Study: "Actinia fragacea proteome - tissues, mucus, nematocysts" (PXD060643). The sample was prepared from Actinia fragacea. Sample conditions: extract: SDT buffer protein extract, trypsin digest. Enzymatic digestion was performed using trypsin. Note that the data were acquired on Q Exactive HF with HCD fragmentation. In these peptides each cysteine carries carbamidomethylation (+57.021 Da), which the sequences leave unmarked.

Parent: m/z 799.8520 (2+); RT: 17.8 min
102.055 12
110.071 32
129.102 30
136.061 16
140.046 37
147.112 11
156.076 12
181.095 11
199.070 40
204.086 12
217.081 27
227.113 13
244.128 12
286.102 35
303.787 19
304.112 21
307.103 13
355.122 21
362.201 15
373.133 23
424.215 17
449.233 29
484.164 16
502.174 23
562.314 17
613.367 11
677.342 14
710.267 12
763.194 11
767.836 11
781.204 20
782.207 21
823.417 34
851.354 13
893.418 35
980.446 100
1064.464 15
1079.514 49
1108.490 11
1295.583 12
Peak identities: 147.112: y1 +K | 362.201: y3 +SQ | 449.233: y4 +S | 562.314: y5 +I | 677.342: y6 +D | 893.418: y8 +SE | 980.446: y9 +S | 1079.514: y10 +V | 1295.583: y12 +SE | 217.081: b2 +ES | 304.112: b3 +S | 129.102: y1-H2O | 199.070: b2-H2O | 286.102: b3-H2O | 373.133: b4-H2O | 502.174: b5-H2O | 102.055: a1
Leading candidate: ESSSEVSSEDISSQK
Chance of being right: 99%
Calculated mass: 1597.6955 Da
Mass error: -3.8 ppm
Explained intensity: 56%
Bonds covered: 10 of 14
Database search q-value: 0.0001
Measured neutral mass: 1597.689 Da
Peptide ends: one end was not made by the enzyme
Residues whose order the peaks leave open: E1-S2, S4-E5, S8-E9, S13-Q14